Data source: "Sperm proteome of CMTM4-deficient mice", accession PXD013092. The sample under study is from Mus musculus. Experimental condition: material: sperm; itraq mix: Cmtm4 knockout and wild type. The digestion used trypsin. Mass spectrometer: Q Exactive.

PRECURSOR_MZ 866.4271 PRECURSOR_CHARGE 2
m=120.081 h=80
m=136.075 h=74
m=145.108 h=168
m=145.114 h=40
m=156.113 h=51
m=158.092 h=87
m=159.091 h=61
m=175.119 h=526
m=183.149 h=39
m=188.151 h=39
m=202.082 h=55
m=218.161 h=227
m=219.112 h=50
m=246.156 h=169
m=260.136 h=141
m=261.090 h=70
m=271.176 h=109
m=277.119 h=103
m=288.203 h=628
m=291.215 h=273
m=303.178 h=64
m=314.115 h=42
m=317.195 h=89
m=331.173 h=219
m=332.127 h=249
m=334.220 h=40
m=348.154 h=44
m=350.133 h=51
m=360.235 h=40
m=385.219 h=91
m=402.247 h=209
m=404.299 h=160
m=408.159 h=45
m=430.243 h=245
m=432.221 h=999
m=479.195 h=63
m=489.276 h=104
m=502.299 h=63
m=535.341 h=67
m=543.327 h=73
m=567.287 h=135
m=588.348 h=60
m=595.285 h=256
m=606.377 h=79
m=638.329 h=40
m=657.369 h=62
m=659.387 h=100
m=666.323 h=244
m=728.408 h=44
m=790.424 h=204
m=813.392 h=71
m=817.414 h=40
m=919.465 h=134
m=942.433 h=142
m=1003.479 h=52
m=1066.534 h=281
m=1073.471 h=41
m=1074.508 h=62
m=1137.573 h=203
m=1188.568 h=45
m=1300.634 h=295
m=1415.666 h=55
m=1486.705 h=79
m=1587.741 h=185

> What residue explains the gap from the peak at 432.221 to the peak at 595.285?
gap=163.064; residue=tyrosine (Y); residue mass=163.063

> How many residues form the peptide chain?
Residues: 14.

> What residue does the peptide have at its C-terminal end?
Arginine, R.

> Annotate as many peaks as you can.
175.119 y1+
288.203 y2+
402.247 y3+
489.276 y4+
588.348 y5+
659.387 y6+
790.424 y7+
919.465 y8+
1066.534 y9+
1137.573 y10+
1300.634 y11+
1415.666 y12+
1486.705 y13+
246.156 b1+
317.195 b2+
432.221 b3+
595.285 b4+
666.323 b5+
813.392 b6+
942.433 b7+
1073.471 b8+
158.092 y1-NH3+
271.176 y2-NH3+
385.219 y3-NH3+
218.161 a1+
567.287 a4+
638.329 a5+
202.082 internal-SN
219.112 internal-AF
261.090 internal-EM
277.119 internal-FE
314.115 internal-EMA-H2O
332.127 internal-EMA
348.154 internal-AFE
350.133 internal-ADY
408.159 internal-FEM
479.195 internal-AFEM
120.081 immonium F
136.075 immonium Y
145.108 whole tag

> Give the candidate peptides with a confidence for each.
[iTRAQ4plex]-TADYAFEMAVSNIR, 0.99